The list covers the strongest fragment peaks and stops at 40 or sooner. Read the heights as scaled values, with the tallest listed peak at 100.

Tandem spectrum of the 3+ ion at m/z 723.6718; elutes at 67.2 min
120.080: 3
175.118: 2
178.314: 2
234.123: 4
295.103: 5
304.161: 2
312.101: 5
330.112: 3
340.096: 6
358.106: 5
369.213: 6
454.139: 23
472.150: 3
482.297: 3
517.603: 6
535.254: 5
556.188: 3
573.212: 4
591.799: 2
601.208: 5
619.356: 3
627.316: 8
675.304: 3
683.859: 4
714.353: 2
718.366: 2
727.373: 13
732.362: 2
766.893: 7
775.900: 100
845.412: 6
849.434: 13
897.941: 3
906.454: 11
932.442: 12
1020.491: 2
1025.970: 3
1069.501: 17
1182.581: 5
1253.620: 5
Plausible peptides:
1) EC(nem)NFPSIAIHSGLNQEER | almost certain
PTMs: N-ethylmaleimide on C2
Formula: C92H141N27O32S
Theoretical neutral mass: 2167.9957 Da
Intensity explained: 88%
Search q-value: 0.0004
Peak assignments:
m/z 120.08: imm. F
m/z 175.12: y1
m/z 304.16: y2
m/z 330.11: a2
m/z 340.10: b2-H2O
m/z 358.11: b2
m/z 369.21: internal PSIA
m/z 454.14: b3-H2O
m/z 472.15: b3
m/z 482.30: internal PSIAI
m/z 535.25: y9++
m/z 591.80: y10++
m/z 601.21: b4-H2O
m/z 619.36: internal PSIAIH
m/z 627.32: y11++
m/z 675.30: y5
m/z 683.86: y12++
m/z 718.37: y13-H2O++
m/z 727.37: y13++
m/z 766.89: y14-H2O++
m/z 775.90: y14++
m/z 845.41: y7
m/z 849.43: y15++
m/z 897.94: y16-NH3++
m/z 906.45: y16++
m/z 932.44: y8
m/z 1020.49: y17++
m/z 1069.50: y9
m/z 1182.58: y10
m/z 1253.62: y11

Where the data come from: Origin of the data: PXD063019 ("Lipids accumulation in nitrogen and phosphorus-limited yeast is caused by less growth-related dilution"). The study's record names Yarrowia lipolytica and Rhodotorula toruloides. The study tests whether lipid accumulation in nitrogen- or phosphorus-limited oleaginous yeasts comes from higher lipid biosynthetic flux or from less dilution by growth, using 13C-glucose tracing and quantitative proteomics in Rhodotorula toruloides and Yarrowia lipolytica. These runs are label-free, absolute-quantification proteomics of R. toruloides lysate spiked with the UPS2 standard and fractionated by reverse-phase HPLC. Recorded for this sample: strain: IFO0880; material: cells; method: label-free data-dependent acquisition, Orbitrap Fusion Lumos. The protein sample was treated with trypsin for digestion. Fragmentation = HCD.